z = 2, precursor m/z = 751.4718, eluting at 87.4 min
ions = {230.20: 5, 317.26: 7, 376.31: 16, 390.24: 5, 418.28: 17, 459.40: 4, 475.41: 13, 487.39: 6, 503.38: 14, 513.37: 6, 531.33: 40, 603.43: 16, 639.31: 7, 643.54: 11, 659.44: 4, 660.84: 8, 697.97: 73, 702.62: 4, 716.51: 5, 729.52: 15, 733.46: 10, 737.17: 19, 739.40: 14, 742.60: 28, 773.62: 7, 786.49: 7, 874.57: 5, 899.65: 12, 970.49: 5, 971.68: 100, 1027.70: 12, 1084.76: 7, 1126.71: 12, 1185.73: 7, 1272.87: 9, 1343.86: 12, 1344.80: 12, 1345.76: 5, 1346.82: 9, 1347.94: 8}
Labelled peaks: 376.31 = y(1) +K(+229.16), 475.41 = y(2) +V, 603.43 = y(3) +Q, 716.51 = y(4) +I, 773.62 = y(5) +G, 874.57 = y(6) +T, 971.68 = y(7) +P, 1084.76 = y(8) +L, 1185.73 = y(9) +T, 317.26 = b(1) +(+229.16)-S, 418.28 = b(2) +T, 531.33 = b(3) +L, 729.52 = b(5) +PT, 786.49 = b(6) +G, 899.65 = b(7) +I, 1027.70 = b(8) +Q, 1126.71 = b(9) +V, 513.37 = b(3)-H2O, 390.24 = a(2), 503.38 = a(3), 742.60 = precursor-H2O++
Putative peptide: (+229.16)-STLPTGIQVK(+229.16)
Reliability: 99%
PTMs: a TMT 6/10/11-plex tag on the N-terminus and a TMT 6/10/11-plex tag on K10 | Elemental formula: C62[13C]8H122N14[15N]2O19 | Matched intensity: 61% | Bond coverage: 9 of 9 | From protein: Protocadherin Fat 1 (FAT1, Q14517) | Protein positions: 718-727 | Precursor neutral mass: 1500.929 Da | Order not fixed by the main ion series: none

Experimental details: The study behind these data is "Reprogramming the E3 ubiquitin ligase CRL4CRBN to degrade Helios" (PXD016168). The specimen is from Homo sapiens. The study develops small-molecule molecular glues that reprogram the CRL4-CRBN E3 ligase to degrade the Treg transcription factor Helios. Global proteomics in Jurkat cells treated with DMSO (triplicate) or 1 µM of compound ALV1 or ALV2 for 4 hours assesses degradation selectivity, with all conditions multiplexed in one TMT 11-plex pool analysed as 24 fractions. Sample conditions: run type: fraction series; strain: Jurkat; material: cells; health: T-cell acute lymphoblastic leukemia cell line; time: 4 hours; tmt channels: vehicle (DMSO) x3, ALV1 1 µM, ALV2 1 µM; fraction: 10. The peptides come from proteins digested with trypsin. The mass spectrometer used was Orbitrap Fusion Lumos, with CID as the fragmentation method. The fragment scans are low resolution (about ±0.5 m/z).